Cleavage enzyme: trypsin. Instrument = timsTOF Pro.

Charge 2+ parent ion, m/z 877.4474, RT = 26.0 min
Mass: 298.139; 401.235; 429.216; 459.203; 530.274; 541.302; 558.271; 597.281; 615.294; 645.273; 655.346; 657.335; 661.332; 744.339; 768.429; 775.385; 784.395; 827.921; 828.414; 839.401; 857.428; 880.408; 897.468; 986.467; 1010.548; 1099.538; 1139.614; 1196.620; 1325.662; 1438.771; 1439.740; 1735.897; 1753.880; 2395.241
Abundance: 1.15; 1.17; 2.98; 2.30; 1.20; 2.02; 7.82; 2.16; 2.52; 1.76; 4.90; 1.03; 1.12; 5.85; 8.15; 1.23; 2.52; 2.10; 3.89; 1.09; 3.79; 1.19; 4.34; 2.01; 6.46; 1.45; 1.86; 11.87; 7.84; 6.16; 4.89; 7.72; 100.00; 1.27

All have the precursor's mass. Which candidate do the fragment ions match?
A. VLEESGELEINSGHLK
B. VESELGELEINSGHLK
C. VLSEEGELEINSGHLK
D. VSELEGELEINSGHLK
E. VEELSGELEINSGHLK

Answer: D
A count of matched b and y ions gives 14 for A, 15 for B, 15 for C, 17 for D and 14 for E.

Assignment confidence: firm
Ion assignments:
- b3-H2O, 298.14
- internal SELE, 459.20
- y5, 541.30
- b5, 558.27
- b6-H2O, 597.28
- b6, 615.29
- y6, 655.35
- b7, 744.34
- y7, 768.43
- y14-H2O++, 775.39
- y14++, 784.40
- y15++, 827.92
- b8-H2O, 839.40
- b8, 857.43
- y8, 897.47
- b9, 986.47
- y9, 1010.55
- b10, 1099.54
- y10, 1139.61
- y11, 1196.62
- y12, 1325.66
- y13, 1438.77
- precursor, 1753.88